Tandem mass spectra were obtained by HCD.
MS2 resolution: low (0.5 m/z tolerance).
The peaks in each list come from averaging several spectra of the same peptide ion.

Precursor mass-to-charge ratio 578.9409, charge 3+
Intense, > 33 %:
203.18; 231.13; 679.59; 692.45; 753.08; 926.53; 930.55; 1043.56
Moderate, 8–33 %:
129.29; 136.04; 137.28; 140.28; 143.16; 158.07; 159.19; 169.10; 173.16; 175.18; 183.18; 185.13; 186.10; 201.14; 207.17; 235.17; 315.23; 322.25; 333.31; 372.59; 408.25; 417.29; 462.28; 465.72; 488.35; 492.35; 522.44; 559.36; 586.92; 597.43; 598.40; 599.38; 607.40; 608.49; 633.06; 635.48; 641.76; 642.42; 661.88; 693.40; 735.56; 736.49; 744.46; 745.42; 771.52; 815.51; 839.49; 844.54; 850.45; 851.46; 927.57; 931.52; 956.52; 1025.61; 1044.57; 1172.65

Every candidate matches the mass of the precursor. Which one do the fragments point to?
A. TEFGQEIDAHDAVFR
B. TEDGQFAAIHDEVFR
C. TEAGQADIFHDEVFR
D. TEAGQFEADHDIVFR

TEFGQEIDAHDAVFR, candidate A. Matched b and y ions by option: 18 for A, 5 for B, 5 for C and 4 for D.

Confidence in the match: 99%
Explained peaks:
ion	m/z
y1	175.18
a2	203.18
b2	231.13
y2	322.25
y7++	408.25
b4-H2O	417.29
y8++	465.72
y4	492.35
y9++	522.44
y10++	586.92
y5	607.40
y5 13C	608.49
y12++	679.59
b6	692.45
b6 13C	693.40
y6	744.46
y6 13C	745.42
y13++	753.08
y7	815.51
y8	930.55
y8 13C	931.52
y9-H2O	1025.61
y9	1043.56
y9 13C	1044.57
y10	1172.65